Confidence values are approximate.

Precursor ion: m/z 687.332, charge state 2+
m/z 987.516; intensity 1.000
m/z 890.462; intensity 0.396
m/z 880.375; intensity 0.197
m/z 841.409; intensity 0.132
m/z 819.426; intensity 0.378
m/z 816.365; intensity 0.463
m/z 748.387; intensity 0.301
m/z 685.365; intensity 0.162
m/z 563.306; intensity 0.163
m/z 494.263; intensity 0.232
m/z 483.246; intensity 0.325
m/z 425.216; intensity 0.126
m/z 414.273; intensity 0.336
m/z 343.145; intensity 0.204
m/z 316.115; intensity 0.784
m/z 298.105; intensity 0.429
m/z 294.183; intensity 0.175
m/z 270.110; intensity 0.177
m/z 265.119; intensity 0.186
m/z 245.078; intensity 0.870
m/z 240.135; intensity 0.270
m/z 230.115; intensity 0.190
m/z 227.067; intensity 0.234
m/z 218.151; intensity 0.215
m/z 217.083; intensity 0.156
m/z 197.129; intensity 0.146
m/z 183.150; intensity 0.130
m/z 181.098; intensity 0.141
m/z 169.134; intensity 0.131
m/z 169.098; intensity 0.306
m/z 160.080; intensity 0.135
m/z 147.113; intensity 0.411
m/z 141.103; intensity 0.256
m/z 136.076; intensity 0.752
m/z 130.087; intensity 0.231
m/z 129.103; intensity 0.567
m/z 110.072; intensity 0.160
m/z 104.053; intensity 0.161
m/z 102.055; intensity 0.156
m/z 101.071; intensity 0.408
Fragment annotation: Q immonium at 101.071 | a1 at 102.055 | y1-H2O at 129.103 | y1-NH3 at 130.087 | internal AP-CO at 141.103 | y1 at 147.113 | internal AP at 169.098 | a2 at 217.083 | b2-H2O at 227.067 | internal AAP at 240.135 | b2 at 245.078 | b3-H2O at 298.105 | b3 at 316.115 | internal PAAGQ at 425.216 | y10++ at 494.263 | y5 at 563.306 | y7 at 748.387 | y8 at 819.426 | y9 at 890.462 | y10 at 987.516
Putative peptide: EDAAPAAGQSTLDK - 99%
Modified residues: none | Molecular formula: C56H92N16O24 | Calculated monoisotopic mass: 1372.6470 Da | Backbone bonds with an ion: 8 of 13 | Peptide ends: one end was not made by the enzyme

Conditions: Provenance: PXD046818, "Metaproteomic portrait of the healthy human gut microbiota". Sample conditions: organism: human gut metagenome; material: feces; clinical group: healthy. Protein cleavage by trypsin. Recorded with HCD fragmentation (instrument: orbitrap).